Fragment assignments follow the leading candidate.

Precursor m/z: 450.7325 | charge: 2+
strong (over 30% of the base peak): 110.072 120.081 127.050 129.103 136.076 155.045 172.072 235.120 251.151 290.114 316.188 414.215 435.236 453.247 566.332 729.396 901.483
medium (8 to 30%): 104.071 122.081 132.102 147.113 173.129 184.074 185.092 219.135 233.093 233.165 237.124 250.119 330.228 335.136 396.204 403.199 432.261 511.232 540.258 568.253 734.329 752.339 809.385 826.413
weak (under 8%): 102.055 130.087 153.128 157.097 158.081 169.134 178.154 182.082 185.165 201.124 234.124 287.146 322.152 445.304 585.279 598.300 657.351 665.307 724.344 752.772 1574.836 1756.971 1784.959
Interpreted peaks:
  110.07 imm H
  132.10 y(1)
  136.08 imm Y
  155.05 b(2)-NH3
  157.10 int(PS-CO)
  172.07 b(2)
  185.09 int(PS)
  201.12 y(2)-H2O
  219.14 y(2)
  235.12 int(HP)
  251.15 int(LH)
  316.19 y(3)
  322.15 int(HPS)
  335.14 b(3)
  414.22 int(YLH)
  435.24 y(4)-H2O
  453.25 y(4)
  566.33 y(5)
  568.25 b(5)-NH3
  585.28 b(5)
  665.31 b(6)-NH3
  729.40 y(6)
  752.34 b(7)-NH3
  826.41 y(7)-NH3
Possible peptides:
1) GNYLHPSL | 99%
Mods: none; Matched intensity: 58%; Bond coverage: 6 of 7; Protein's organism: Homo sapiens; Precursor neutral mass: 899.450 Da

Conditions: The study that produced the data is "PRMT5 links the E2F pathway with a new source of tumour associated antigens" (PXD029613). The sample originates from Homo sapiens. Recorded for this sample: strain: HCT116; material: colon cancer cells. The peptides were measured without protease digestion. Instrument for these spectra: Orbitrap Fusion Lumos.